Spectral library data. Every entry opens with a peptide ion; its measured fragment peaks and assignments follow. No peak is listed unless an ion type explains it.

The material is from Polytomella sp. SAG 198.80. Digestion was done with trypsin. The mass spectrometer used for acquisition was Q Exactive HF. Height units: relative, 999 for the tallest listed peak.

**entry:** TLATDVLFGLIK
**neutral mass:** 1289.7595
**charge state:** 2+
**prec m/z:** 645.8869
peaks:
(1076.636, 999) = y10+ | (1058.619, 127) = y10-H2O+ | (1005.596, 387) = y9+ | (904.549, 292) = y8+ | (789.525, 212) = y7+ | (690.453, 285) = y6+ |
(577.370, 288) = y5+ | (484.238, 19) = b5-H2O+ | (430.302, 167) = y4+ | (387.187, 53) = internal-ATDV | (373.280, 23) = y3+ | (328.188, 14) = internal-DVL |
(318.181, 64) = internal-LFG | (316.151, 27) = internal-TDV | (288.119, 28) = internal-ATD | (286.175, 32) = b3+ | (270.110, 18) = internal-ATD-H2O | (268.164, 11) = b3-H2O+ |
(260.196, 136) = y2+ | (215.139, 183) = b2+ | (187.144, 441) = a2+ | (147.113, 52) = y1+ | (130.086, 19) = y1-NH3+ | (129.102, 30) = y1-H2O+ |
(120.081, 69) = imm. F
END
Estimated confidence: firm

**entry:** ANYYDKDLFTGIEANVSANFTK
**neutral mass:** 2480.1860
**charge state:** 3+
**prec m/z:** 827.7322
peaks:
(1288.594, 818) = b11+ | (1130.533, 327) = b9+ | (1080.529, 763) = y10+ | (1063.526, 999) = y10-NH3+ | (1035.472, 234) = b19-NH3++ | (983.458, 445) = b8+ |
(976.496, 369) = y18-H2O++ | (965.427, 103) = b8-H2O+ | (951.492, 786) = y9+ | (934.471, 114) = y9-NH3+ | (880.450, 617) = y8+ | (870.376, 211) = b7+ |
(863.435, 120) = y8-NH3+ | (766.414, 369) = y7+ | (667.341, 947) = y6+ | (635.792, 107) = b11-H2O++ | (580.308, 227) = y5+ | (509.275, 137) = y4+ |
(314.171, 107) = internal-IEA | (186.087, 89) = b2+ | (120.081, 105) = imm. F
END
Estimated confidence: firm

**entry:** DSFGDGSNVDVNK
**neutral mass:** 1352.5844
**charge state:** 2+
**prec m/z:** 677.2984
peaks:
(1004.463, 999) = y10+ | (987.440, 137) = y10-NH3+ | (947.443, 328) = y9+ | (832.418, 525) = y8+ | (775.395, 112) = y7+ | (688.359, 77) = y6+ |
(574.319, 105) = y5+ | (475.251, 310) = y4+ | (360.226, 84) = y3+ | (332.126, 52) = b3-H2O+ | (329.148, 28) = internal-NVD | (320.124, 40) = internal-FGD |
(261.156, 145) = y2+ | (205.098, 18) = internal-FG | (203.066, 35) = b2+ | (147.113, 53) = y1+ | (130.087, 20) = y1-NH3+ | (129.102, 95) = y1-H2O+ |
(120.081, 194) = imm. F
END
Estimated confidence: firm

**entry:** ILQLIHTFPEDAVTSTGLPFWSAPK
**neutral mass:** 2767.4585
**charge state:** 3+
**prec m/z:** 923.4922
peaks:
(1378.721, 999) = b12+ | (1291.646, 341) = y12+ | (1190.625, 227) = y11+ | (1002.524, 580) = y9+ | (966.584, 124) = b8+ | (948.573, 134) = b8-H2O+ |
(945.505, 226) = y8+ | (832.432, 887) = y7+ | (735.361, 58) = y6+ | (654.345, 205) = b11++ | (588.304, 188) = y5+ | (518.238, 44) = internal-PFWS |
(468.314, 48) = b4+ | (464.248, 61) = y8-H2O++ | (413.165, 49) = internal-PEDA | (402.233, 85) = y4+ | (355.232, 66) = b3+ | (342.129, 102) = internal-PED |
(244.164, 53) = y2+
END
Estimated confidence: firm